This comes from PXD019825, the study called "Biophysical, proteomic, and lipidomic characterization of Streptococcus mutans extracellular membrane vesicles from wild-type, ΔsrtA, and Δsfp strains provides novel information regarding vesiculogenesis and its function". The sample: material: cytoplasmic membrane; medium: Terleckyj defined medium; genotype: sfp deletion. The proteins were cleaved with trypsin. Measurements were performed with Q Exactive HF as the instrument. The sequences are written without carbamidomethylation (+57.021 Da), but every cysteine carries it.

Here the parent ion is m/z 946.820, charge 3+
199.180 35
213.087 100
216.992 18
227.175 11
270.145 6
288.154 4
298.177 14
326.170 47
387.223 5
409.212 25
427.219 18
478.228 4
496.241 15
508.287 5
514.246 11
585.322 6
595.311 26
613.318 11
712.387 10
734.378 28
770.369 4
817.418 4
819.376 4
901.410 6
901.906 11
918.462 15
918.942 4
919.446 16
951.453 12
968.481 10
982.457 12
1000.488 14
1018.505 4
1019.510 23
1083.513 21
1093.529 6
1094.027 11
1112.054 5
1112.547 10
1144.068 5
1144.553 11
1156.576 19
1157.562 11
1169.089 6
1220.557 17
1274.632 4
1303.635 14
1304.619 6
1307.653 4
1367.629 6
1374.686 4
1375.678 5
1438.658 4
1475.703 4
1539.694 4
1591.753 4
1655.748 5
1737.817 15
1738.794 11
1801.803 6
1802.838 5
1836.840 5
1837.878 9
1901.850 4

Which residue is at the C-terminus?
Arginine, R.

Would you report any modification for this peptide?
Yes: oxidation on M19.

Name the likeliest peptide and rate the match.
ILPDITSVVVFDTAFHTTM(+15.99)PEVAYR
How sure: high, 99%
Next best: none

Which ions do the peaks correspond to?
a2 199.180, b2 227.175, internal-TSV-H2O 270.145, internal-TSV 288.154, internal-LPD 326.170, internal-TSVV 387.223, y3 409.212, internal-PDIT 427.219, y4 508.287, internal-PDITS 514.246, internal-PDITSV 613.318, y6 734.378, y13++ 770.369, y7-CH4SO 817.418, y14-NH3++ 819.376, y15++ 901.410, y15++ isotope 901.906, y8-CH4SO 918.462, y17-CH4SO++ 968.481, y8 982.457, y17++ 1000.488, y9-CH4SO 1019.510, y9 1083.513, y19++ 1093.529, y19++ isotope 1094.027, y20-CH4SO++ 1112.054, y20-CH4SO++ isotope 1112.547, y20++ 1144.068, y10-CH4SO 1156.576, y10 1220.557, y11-CH4SO 1303.635, y11 1367.629, y12 1438.658, y15-CH4SO 1737.817, y15 1801.803

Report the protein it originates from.
Acetate kinase (ackA, Q8DS57), residues 136 to 160.

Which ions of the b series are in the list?
b2.

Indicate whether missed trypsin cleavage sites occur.
None were missed.

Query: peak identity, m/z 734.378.
At m/z 734.378: y6, corresponding to the last 6 residues (PEVAYR), charge 1+.